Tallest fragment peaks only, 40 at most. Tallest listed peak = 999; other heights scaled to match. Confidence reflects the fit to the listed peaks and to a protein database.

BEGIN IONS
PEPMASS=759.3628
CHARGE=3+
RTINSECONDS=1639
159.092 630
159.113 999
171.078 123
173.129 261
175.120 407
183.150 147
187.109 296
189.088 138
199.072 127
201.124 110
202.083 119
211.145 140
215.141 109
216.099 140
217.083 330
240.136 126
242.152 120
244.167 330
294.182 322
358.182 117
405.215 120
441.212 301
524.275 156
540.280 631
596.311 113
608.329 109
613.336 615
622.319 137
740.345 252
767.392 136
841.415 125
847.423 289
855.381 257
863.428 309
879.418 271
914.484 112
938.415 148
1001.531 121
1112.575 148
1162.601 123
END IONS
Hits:
1) TTTHVPPELGQIM[+15.9949]DSETFEK 90%
Theoretical neutral mass: 2275.0678 Da | Error: -0.6 ppm | Intensity explained: 28% | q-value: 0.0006 | Protein: CAAX prenyl protease 1 homolog (ZMPSTE24, O75844) | Species: Homo sapiens | Neutral mass: 2275.067 Da
Ions assigned: 524.275 [y4]; 740.345 [y6]; 855.381 [y7]; 441.212 [b4]; 540.280 [b5]; 863.428 [b8]; 405.215 [y3-H2O]; 938.415 [y8-CH4SO]; 294.182 [internal-VPP]; 622.319 [internal-PPELGQ]

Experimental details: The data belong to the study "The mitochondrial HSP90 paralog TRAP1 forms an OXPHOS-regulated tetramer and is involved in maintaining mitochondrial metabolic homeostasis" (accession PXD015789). Species: Homo sapiens. Conditions of this sample: strain: HEK293T; material: mitochondrial lysate pull-down; treatment: bait: TRAP1 E115A/R402A (low ATPase). Proteolytic enzyme: trypsin. Which instrument and fragmentation? Q Exactive and HCD.